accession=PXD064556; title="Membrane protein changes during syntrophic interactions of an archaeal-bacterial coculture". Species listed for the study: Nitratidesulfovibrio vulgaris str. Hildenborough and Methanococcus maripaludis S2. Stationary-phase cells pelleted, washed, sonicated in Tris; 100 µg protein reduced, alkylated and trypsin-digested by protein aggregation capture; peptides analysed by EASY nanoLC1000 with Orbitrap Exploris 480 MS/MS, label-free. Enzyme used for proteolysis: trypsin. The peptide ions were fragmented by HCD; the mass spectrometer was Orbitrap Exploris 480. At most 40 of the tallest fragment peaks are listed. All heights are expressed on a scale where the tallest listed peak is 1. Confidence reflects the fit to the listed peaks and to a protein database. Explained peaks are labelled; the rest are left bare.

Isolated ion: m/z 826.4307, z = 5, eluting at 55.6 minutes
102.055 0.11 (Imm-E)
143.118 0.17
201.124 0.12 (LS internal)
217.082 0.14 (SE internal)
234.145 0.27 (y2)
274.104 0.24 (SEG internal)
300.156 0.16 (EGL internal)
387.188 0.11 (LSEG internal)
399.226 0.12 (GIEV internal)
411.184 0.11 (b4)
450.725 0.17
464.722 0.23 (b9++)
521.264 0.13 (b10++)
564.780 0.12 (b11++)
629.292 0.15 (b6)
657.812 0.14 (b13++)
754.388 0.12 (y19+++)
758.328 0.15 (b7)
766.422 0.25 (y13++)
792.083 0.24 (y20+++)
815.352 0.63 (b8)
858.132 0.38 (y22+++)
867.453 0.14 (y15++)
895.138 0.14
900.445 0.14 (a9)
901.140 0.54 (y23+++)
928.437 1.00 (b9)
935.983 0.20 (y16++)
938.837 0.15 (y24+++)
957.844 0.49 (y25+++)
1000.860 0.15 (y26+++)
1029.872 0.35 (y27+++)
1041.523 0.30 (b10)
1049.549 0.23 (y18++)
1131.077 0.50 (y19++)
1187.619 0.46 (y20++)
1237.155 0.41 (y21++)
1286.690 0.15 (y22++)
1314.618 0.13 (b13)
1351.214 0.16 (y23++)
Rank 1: MAHAFAEGLLSEGIEVVIYNLHSDERSEIVKDILDSK (prob. 99%)
Mods: none; Chemical formula: C182H291N47O60S; Theoretical neutral mass: 4127.0885 Da; Share of listed intensity explained: 95%; Backbone bonds with an ion: 19 of 36; Stretches of unproven order: M1-A4, F5-A6, N20-L21, S23-D24, E25-D35, S36-K37